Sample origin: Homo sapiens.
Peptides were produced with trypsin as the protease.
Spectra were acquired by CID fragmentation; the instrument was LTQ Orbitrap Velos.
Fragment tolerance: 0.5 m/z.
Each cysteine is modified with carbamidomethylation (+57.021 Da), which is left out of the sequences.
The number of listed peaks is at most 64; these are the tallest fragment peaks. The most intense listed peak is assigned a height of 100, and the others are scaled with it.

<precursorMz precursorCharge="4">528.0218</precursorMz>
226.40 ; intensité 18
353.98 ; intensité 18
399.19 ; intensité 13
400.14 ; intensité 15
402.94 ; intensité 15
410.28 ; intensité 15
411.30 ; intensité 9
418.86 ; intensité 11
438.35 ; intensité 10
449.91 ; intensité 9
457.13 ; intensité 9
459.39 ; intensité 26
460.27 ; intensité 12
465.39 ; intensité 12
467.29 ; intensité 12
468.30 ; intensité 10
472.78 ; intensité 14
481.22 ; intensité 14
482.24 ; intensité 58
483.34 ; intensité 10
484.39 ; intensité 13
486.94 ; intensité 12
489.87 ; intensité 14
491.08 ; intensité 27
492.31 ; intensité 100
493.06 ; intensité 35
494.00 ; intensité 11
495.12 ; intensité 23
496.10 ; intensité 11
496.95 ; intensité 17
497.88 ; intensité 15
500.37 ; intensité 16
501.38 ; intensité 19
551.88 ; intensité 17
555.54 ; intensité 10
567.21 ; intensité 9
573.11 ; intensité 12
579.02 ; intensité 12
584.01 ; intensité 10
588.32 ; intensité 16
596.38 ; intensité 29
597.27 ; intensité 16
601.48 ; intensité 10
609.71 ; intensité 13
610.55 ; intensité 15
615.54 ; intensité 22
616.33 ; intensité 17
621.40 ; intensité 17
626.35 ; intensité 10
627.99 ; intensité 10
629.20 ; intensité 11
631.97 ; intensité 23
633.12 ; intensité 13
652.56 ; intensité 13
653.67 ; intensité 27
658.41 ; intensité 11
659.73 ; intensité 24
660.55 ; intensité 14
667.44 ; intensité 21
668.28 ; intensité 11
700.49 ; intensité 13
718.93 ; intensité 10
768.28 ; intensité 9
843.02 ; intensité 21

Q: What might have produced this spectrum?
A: K[Label:2H(4)]K[Label:2H(4)]CPSTHSEELHDCIQK[Label:2H(4)] (0.99)

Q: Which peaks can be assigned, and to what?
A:
667.44	y5
631.97	y10^2+
700.49	y11^2+
843.02	y14^2+
668.28	y5 isotope

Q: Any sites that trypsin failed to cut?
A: No, none.

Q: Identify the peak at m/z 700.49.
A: m/z 700.49 is labelled y11^2+, which refers to the last 11 residues (HSEELHDCIQK), charge 2+.

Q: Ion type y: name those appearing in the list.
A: y5, y10, y11 and y14.

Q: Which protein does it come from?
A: Glutamate--cysteine ligase regulatory subunit (GCLM, P48507), residues 33 to 49.